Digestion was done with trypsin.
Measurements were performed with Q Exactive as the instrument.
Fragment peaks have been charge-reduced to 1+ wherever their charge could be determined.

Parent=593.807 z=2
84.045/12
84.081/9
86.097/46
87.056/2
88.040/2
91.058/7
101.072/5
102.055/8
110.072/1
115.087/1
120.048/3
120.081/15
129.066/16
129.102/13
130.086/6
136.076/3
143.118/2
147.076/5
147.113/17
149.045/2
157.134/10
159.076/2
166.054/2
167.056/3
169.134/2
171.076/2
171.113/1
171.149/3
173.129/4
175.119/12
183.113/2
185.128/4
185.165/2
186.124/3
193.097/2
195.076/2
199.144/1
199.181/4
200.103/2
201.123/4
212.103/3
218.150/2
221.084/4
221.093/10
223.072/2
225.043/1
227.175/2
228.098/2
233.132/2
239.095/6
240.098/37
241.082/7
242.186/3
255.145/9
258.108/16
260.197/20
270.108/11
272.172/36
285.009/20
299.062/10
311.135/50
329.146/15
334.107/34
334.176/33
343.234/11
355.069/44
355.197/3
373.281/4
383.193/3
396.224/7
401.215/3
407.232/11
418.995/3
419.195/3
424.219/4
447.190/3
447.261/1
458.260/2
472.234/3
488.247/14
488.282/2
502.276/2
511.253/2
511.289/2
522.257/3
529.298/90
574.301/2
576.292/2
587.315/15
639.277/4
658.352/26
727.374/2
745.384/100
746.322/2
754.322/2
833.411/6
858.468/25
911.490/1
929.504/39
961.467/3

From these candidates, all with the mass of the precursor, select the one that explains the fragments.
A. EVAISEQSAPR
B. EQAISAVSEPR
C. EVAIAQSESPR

Result: B, EQAISAVSEPR.

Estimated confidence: 99%
Fragment annotation: imm(E-H2O) 84.045, imm(L/I) 86.097, imm(Q) 101.072, a1 102.055, internal AV-CO 143.118, internal AI-CO 157.134, internal SA 159.076, internal AV 171.113, internal IS-CO 173.129, y1 175.119, internal IS-H2O 183.113, internal AI 185.128, internal QA 200.103, internal IS 201.123, b2-H2O 240.098, b2-NH3 241.082, y2-NH3 255.145, b2 258.108, y2 272.172, b3-H2O 311.135, b3 329.146, y3 401.215, b4-H2O 424.219, y4 488.247, b5-H2O 511.253, y5 587.315, y6 658.352, y7-H2O 727.374, y7 745.384, y8 858.468, y9-H2O 911.490, y9 929.504